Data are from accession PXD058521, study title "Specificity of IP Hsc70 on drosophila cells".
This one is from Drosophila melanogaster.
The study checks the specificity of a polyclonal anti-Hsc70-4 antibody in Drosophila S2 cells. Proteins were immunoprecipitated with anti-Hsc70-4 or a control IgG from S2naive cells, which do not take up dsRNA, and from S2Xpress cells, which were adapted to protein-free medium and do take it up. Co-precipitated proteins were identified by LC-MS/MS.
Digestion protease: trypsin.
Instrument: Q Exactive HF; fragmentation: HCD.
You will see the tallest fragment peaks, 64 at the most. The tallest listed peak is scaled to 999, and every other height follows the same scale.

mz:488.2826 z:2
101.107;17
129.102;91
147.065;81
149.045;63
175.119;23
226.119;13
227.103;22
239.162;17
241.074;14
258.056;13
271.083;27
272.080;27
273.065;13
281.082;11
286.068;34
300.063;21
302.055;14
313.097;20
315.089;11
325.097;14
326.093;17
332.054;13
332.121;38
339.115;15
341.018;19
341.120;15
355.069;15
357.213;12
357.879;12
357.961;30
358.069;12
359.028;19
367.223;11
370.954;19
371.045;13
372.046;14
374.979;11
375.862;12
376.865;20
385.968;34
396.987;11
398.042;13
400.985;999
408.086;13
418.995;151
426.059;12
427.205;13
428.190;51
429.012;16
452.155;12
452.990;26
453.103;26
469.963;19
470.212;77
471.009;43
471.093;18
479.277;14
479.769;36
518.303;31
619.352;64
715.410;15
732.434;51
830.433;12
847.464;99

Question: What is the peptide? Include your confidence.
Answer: KDLTTNKR
Confidence: firm
Runners-up: none

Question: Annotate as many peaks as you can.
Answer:
101.107	a1
175.119	y1
226.119	b2-H2O
227.103	b2-NH3
357.213	b3
479.277	prec-H2O^2
479.769	prec-NH3^2
518.303	y4
619.352	y5
715.410	y6-NH3
732.434	y6
830.433	y7-NH3
847.464	y7

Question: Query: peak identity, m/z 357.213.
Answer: For m/z 357.213, the assignment is b3: the first 3 residues (KDL), charge 1+.

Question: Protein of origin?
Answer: Heat shock 70 kDa protein cognate 4 (Hsc70-4, P11147), residues 251 to 258.